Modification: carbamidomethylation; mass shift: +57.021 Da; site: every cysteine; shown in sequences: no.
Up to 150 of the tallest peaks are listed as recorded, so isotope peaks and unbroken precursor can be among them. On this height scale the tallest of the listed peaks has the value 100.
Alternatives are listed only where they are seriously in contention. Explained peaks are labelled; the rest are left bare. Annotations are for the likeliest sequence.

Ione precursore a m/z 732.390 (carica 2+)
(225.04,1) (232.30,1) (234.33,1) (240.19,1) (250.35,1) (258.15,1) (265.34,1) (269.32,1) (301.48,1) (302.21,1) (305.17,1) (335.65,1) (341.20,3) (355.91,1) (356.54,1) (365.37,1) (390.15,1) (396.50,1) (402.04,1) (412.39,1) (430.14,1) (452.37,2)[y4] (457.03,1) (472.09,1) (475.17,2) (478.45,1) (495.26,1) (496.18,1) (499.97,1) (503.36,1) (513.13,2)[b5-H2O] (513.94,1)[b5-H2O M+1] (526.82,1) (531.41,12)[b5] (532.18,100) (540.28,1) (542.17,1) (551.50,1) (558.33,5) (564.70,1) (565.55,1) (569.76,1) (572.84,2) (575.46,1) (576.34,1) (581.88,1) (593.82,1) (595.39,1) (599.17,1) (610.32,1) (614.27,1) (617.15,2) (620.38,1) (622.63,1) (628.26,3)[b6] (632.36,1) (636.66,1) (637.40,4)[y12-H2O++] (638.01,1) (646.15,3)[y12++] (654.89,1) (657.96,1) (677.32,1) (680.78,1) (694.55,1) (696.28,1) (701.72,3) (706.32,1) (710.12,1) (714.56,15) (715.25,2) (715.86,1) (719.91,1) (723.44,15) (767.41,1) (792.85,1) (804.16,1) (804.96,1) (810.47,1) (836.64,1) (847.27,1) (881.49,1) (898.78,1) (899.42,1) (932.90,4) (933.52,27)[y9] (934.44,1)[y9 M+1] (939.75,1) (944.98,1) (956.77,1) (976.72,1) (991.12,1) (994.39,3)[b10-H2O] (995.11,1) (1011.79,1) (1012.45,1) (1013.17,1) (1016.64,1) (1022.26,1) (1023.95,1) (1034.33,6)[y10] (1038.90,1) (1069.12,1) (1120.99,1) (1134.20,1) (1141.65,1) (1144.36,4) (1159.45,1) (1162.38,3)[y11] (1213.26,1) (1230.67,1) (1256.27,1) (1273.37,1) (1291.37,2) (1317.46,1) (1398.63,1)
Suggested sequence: TAEQTPLSALFASK (prob. 0.99)
PTMs: none
Molecular formula: C65H106N16O22
Monoisotopic mass: 1462.7668 Da
Explained intensity: 23%
Bonds covered: 6 of 13
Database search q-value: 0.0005
From protein: Aldehyde dehydrogenase ALDH2b (Os06g0270900, A3BAJ7)
Species: Oryza sativa
Order taken from the database: T1-A2, L7-L10, F11-K14

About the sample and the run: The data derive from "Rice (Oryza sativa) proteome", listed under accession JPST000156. The sample under study is from Oryza sativa. Sample conditions: material: undifferentiated cultured cells; extract: tryptic digest; fraction: SCX fraction 2. Digestion enzyme: trypsin. Recorded on LTQ Orbitrap. MS2 resolution: low (0.5 m/z tolerance).